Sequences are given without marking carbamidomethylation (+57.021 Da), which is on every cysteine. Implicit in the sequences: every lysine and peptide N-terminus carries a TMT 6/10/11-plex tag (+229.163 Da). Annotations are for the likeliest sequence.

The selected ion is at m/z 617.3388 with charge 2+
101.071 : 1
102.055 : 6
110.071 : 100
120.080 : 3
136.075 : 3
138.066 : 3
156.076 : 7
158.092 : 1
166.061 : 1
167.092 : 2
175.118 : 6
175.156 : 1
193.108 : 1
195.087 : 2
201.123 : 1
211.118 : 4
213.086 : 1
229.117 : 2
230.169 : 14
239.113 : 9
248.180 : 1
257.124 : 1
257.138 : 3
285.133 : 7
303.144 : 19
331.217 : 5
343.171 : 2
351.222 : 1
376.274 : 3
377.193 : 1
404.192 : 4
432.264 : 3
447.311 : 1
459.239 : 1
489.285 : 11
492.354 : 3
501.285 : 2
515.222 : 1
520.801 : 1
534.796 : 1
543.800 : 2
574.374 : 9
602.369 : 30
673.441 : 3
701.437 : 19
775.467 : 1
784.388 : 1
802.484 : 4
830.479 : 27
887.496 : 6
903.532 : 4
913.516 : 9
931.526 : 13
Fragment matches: 303.14 y2 +HF, 404.19 y3 +T, 331.22 b1 +T, 432.26 b2 +T, 489.29 b3 +G, 602.37 b4 +I, 701.44 b5 +V, 830.48 b6 +E, 931.53 b7 +T, 534.80 b8^2+ +H, 285.13 y2-H2O, 515.22 y4-H2O, 784.39 y7-H2O, 913.52 b7-H2O, 574.37 a4, 673.44 a5, 802.48 a6, 903.53 a7, 201.12 int. VE-CO, 211.12 int. TH-CO, 229.12 int. VE, 239.11 int. TH, 102.06 imm. E, 110.07 imm. H, 120.08 imm. F, 230.17 cleaved tag
First choice: TTGIVETHF - 99%
Modified residues: only the fixed ones; Molecular formula: C53[13C]4H89N12[15N]O17; Calculated mass: 1232.6604 Da; Error: +2.1 ppm; Matched intensity: 84%; Bonds covered: 8 of 8; Taxon: Nematostella vectensis; Specificity: one end was not made by the enzyme; Residues the ladder does not order: none

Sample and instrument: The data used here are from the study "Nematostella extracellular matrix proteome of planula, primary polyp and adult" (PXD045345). The sample originates from Nematostella vectensis. The study defines the extracellular matrix proteome (matrisome) of the sea anemone Nematostella vectensis and how it changes across life stages. Decellularized mesoglea from planula larvae (3 dpf), primary polyps (10 dpf) and adults was analysed in biological triplicates by TMT9plex quantitative proteomics with high pH fractionation. Sample details: material: decellularized mesoglea (extracellular matrix). The sample was digested using trypsin. Measurements were performed with Q Exactive as the instrument.